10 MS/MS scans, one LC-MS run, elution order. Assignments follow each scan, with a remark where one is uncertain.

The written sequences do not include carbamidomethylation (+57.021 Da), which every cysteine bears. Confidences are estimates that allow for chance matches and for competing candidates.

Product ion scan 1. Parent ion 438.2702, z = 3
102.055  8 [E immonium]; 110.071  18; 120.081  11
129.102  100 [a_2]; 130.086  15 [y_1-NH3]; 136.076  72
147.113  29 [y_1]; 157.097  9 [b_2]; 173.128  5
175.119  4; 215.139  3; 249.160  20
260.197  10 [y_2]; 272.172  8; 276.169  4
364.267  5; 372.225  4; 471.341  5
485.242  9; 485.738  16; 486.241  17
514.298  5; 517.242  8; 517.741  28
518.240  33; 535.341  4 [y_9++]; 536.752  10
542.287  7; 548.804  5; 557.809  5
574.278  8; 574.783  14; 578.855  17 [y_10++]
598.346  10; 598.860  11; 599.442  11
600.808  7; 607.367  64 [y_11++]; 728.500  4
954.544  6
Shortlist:
- VGSVTRPVKELK 90%
Modified residues: none; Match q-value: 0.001

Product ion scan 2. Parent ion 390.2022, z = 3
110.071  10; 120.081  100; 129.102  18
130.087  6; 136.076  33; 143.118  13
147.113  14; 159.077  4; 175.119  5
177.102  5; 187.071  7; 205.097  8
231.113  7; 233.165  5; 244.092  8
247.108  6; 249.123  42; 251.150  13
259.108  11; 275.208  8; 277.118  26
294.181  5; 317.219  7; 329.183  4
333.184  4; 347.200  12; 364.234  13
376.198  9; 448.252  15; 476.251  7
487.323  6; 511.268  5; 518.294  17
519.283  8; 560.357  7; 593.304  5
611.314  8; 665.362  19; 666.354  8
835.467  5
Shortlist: unassigned

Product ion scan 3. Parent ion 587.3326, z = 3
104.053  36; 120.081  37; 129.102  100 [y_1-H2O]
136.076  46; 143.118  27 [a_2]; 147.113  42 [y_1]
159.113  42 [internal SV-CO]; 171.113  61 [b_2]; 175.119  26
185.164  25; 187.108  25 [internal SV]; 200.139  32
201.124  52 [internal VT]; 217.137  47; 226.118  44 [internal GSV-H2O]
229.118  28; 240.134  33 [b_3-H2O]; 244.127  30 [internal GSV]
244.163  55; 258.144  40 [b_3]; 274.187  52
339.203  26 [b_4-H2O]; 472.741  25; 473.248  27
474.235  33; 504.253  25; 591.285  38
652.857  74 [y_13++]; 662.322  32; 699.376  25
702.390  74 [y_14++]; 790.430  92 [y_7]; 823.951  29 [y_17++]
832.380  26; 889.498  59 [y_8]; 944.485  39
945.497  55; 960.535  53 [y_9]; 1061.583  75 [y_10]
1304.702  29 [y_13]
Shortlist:
- LGSVVGSVTAVSGEKLEK 99%
Modified residues: none; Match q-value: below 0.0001

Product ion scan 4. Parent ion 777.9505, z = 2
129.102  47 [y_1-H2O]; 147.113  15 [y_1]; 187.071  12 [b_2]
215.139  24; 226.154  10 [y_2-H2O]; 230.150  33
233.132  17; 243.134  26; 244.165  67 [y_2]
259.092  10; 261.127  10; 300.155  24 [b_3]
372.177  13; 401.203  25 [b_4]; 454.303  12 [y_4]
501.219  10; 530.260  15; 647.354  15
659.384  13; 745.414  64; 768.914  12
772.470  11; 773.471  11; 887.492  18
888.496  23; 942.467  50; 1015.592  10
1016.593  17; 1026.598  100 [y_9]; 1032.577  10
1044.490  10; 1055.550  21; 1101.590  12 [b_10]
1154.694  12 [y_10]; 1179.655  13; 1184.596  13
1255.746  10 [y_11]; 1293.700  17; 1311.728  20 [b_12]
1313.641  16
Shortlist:
- DALTKPLYQAPIPK 99%
Modified residues: none; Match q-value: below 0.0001
Likely also present: IEEELGANAVYGYK (2+), giving 243.134 is b_2, 372.177 is b_3, 501.219 is b_4, 530.260 is y_4, 942.467 is y_9, 1055.550 is y_10, 1184.596 is y_11, 1313.641 is y_12

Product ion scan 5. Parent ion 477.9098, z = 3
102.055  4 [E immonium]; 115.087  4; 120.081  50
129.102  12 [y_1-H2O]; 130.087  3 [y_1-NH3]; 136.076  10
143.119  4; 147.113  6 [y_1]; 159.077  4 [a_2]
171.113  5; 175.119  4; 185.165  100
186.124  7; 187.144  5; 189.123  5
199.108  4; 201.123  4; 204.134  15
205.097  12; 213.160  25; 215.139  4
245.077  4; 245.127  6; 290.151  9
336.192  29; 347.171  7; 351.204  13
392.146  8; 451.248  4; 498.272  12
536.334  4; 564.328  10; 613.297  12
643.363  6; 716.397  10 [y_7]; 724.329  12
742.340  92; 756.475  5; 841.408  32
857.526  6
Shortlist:
- DAMGEVIGANVVEK 60%
- another sequence or form 40%
Likely also present: LVEDFFGK (2+), giving 204.134 is y_2, 213.160 is b_2, 351.204 is y_3, 498.272 is y_4, 613.297 is y_5, 742.340 is y_6, 841.408 is y_7

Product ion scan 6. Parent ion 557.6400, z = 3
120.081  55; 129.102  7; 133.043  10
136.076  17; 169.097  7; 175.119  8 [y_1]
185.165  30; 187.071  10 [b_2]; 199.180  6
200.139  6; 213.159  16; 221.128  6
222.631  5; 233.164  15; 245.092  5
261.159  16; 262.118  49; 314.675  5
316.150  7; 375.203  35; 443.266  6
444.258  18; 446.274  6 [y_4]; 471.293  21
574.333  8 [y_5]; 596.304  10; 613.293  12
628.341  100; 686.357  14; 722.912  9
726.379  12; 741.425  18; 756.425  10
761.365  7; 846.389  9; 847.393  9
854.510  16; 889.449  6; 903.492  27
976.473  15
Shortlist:
- DAVPATSTQILQGITR 90%
Modified residues: none; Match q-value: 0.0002

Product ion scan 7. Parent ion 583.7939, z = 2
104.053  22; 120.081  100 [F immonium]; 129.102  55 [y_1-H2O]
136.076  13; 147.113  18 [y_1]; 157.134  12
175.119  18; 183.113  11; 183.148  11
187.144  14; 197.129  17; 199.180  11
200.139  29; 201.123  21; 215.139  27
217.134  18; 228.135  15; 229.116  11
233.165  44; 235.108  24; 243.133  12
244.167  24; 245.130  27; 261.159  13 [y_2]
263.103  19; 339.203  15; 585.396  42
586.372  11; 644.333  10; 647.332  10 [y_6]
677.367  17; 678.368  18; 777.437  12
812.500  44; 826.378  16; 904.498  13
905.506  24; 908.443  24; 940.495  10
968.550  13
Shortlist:
- VSWFEGSLNK 50%
- TVDYAGIWNK 5%
- another sequence or form 45%

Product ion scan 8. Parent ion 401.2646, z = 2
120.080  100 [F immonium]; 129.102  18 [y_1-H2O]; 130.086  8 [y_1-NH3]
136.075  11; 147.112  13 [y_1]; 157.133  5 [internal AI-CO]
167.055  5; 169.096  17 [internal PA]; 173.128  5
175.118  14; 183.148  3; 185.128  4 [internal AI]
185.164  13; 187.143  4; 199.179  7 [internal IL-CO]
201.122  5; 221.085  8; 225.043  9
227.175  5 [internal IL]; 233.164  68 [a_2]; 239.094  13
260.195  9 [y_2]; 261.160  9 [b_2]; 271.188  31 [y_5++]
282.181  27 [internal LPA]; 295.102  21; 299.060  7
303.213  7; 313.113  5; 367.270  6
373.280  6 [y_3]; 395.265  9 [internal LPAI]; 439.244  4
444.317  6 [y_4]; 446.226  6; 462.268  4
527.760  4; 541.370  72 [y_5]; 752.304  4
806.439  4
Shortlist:
- FLPAILK 90%
Modified residues: none; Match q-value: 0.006

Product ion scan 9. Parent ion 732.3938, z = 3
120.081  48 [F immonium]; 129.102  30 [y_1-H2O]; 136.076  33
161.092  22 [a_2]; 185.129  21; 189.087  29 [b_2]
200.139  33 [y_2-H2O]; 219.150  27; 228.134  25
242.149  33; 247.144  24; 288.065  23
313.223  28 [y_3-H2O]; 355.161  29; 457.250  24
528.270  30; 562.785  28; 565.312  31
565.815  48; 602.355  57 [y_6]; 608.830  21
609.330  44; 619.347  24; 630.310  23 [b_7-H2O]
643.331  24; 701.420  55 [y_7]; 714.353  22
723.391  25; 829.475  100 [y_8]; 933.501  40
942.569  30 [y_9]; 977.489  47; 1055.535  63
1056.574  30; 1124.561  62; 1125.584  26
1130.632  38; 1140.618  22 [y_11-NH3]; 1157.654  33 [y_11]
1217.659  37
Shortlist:
- TSSTGTIFGSVTNIQVAEALAK 90%
Modified residues: none; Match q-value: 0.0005

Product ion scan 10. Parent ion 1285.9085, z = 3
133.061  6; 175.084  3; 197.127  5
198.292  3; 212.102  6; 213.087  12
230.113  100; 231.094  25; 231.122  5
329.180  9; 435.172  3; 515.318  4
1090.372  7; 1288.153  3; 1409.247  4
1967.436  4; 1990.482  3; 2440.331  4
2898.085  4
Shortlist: none found

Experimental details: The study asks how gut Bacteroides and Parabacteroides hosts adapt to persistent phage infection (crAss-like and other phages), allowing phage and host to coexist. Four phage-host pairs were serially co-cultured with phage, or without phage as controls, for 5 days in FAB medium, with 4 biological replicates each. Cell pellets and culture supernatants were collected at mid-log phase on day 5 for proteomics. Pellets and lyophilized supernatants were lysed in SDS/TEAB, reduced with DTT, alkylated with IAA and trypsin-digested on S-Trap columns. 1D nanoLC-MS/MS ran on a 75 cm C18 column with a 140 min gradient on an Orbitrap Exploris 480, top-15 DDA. Digestion of the proteins employed trypsin. MS instrument: Orbitrap Exploris 480 | fragmentation: HCD.